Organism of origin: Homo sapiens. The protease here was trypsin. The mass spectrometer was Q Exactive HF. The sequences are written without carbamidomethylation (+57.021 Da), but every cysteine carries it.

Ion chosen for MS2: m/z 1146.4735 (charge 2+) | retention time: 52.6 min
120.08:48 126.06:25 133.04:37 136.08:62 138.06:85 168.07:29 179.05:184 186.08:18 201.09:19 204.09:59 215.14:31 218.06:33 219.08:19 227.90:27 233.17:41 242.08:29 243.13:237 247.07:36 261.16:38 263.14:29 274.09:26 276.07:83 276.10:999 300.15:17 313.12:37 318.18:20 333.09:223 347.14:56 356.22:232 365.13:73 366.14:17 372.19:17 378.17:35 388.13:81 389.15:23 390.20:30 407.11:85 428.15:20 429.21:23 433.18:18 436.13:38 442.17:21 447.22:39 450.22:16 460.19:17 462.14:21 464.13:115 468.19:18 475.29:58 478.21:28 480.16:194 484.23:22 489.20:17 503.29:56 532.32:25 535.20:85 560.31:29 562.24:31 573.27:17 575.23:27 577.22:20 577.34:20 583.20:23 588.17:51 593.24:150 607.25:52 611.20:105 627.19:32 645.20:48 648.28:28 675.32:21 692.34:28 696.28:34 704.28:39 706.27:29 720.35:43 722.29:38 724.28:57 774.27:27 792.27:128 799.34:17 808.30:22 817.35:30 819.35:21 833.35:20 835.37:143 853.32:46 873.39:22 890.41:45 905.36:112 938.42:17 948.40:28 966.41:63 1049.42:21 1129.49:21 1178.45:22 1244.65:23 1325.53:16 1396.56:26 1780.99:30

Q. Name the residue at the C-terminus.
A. Cysteine, i.e. C.

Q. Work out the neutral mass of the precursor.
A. 2290.932 Da, obtained as 2 × (m/z − 1.00728).

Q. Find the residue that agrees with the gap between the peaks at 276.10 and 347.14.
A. A difference of 71.04 is observed; it matches alanine (A), residue mass 71.04.

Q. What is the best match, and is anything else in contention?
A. VYDYYETDEFAVAEYSAPC
Reliability: 99%
Not ruled out: none found

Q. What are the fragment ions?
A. y2 276.10, y1 179.05, immonium Y 136.08, y3 347.14, immonium F 120.08, int(EFAV) 447.22, immonium C(cam) 133.04, b3 378.17, b2 263.14, b11 1396.56, b9 1178.45, b8 1049.42, int(YDY) 442.17, int(FAV) 318.18, int(VAE) 300.15, b10 1325.53

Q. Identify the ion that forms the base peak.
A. The m/z 276.10 peak is y2, meaning the last 2 residues (PC), charge 1+.

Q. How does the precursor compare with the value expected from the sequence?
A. Computed m/z 1146.4699, giving +3.1 ppm error.

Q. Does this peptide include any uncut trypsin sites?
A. No missed sites.

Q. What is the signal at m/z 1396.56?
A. What appears at m/z 1396.56 is b11, namely the first 11 residues (VYDYYETDEFA), charge 1+.